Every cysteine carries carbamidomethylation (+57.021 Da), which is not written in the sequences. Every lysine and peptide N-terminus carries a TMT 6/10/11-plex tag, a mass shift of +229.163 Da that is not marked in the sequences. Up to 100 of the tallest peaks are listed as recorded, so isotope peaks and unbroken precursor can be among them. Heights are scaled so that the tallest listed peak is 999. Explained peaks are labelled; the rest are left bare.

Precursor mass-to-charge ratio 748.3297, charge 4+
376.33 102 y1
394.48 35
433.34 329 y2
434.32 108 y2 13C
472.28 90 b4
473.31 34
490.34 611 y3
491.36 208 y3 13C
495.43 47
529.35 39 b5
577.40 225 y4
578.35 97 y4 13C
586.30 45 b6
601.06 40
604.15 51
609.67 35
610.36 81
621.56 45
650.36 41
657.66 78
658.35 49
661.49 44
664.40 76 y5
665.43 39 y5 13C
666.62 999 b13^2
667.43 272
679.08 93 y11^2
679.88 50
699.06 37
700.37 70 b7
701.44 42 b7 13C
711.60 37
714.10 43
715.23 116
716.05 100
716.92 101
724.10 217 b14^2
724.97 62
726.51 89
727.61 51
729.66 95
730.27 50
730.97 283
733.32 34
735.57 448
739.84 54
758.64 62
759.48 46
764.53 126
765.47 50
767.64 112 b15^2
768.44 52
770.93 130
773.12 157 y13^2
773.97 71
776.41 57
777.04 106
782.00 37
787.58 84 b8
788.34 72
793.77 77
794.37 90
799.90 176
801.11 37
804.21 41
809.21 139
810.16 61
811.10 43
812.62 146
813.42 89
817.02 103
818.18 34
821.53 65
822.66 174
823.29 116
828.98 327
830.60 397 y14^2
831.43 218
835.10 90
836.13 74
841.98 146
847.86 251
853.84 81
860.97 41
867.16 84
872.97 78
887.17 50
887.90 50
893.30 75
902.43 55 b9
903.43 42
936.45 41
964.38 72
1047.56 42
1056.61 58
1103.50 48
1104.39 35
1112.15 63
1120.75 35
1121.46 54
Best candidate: GGGAGGNSDSDNLDSTDCNSESSSGGK, 0.99
Formula: C108[13C]8H186N34[15N]2O54S; Calculated monoisotopic mass: 2989.2845 Da; Backbone bonds with an ion: 15 of 26; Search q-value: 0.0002; Taxon: Homo sapiens; Measured neutral mass: 2989.290 Da; Order not shown by the fragments: G1-A4, S10-L13, D17-S22

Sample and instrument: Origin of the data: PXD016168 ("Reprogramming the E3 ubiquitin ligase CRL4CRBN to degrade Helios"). The sample was prepared from Homo sapiens. Proteins were digested with trypsin. The instrument was Orbitrap Fusion Lumos, and the fragmentation method was CID. The fragment scans are low resolution (about ±0.5 m/z).